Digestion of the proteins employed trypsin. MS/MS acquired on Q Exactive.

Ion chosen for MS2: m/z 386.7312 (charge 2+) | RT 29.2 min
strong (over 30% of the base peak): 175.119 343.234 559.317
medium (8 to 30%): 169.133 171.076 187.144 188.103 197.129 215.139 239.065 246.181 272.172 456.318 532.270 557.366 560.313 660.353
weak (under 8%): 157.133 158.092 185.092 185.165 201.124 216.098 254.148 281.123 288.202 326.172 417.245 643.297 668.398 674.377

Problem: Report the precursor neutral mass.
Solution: Computed: 771.448 Da. Method: (m/z − 1.00728) × 2.

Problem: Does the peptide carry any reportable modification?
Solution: No modifications to list.

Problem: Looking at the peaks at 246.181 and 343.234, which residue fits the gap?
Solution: Subtraction gives 97.053, which matches the residue mass of proline (P) (97.053).

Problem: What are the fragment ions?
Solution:
  343.23 y3
  188.10 a2
  456.32 y4
  557.37 y5
  246.18 y2
  216.10 b2

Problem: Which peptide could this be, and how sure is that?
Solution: NTTIPVK (confidence 95%)

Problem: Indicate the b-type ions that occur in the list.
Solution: b2.

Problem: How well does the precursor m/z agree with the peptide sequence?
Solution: By calculation the m/z is 386.7318, which means an error of -1.6 ppm.

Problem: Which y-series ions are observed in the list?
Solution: y2, y3, y4 and y5.

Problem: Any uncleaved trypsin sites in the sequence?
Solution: Zero missed sites.